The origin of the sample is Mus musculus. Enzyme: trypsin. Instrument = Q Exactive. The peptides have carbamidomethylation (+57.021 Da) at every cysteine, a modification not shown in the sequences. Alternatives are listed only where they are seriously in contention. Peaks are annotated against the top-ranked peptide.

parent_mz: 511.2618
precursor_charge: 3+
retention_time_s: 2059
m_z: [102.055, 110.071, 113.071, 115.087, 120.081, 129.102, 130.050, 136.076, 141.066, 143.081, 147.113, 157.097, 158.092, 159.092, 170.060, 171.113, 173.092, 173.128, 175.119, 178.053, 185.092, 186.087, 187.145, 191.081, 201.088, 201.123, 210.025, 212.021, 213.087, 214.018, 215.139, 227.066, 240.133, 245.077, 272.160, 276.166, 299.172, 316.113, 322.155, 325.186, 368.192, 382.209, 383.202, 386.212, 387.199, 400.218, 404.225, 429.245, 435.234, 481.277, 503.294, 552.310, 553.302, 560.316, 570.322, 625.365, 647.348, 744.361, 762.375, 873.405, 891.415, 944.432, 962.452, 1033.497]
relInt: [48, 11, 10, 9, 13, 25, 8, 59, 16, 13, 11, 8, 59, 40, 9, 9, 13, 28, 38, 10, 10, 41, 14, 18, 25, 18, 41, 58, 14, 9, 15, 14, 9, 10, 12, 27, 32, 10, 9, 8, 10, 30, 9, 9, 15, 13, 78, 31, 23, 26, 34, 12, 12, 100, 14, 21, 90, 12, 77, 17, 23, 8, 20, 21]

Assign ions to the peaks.
175.119 y1 | 276.166 y2 | 404.225 y3 | 503.294 y4 | 560.316 y5 | 647.348 y6 | 762.375 y7 | 891.415 y8 | 962.452 y9 | 1033.497 y10 | 186.087 b2 | 299.172 b3 | 400.218 b4 | 570.322 b6 | 386.212 y3-H2O | 387.199 y3-NH3 | 744.361 y7-H2O | 873.405 y8-H2O | 382.209 b4-H2O | 481.277 b5-H2O | 552.310 b6-H2O | 553.302 b6-NH3 | 158.092 a2 | 115.087 int(AA-CO) | 129.102 int(GV-CO) | 143.081 int(AA) | 157.097 int(GV) | 171.113 int(VA) | 173.092 int(AE-CO) | 173.128 int(TV-CO) | 187.145 int(LT-CO) | 201.088 int(AE) | 201.123 int(TV) | 215.139 int(LT) | 227.066 int(ED-H2O) | 245.077 int(ED) | 272.160 int(TVA) | 316.113 int(AED) | 102.055 imm. E

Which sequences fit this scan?
NALTVAAEDSGVQTR
Assignment confidence: 0.99

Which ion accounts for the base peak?
Assignment for m/z 560.316: y5, i.e. the last 5 residues (GVQTR), charge 1+.

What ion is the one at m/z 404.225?
m/z 404.225 corresponds to y3, i.e. the last 3 residues (QTR), charge 1+.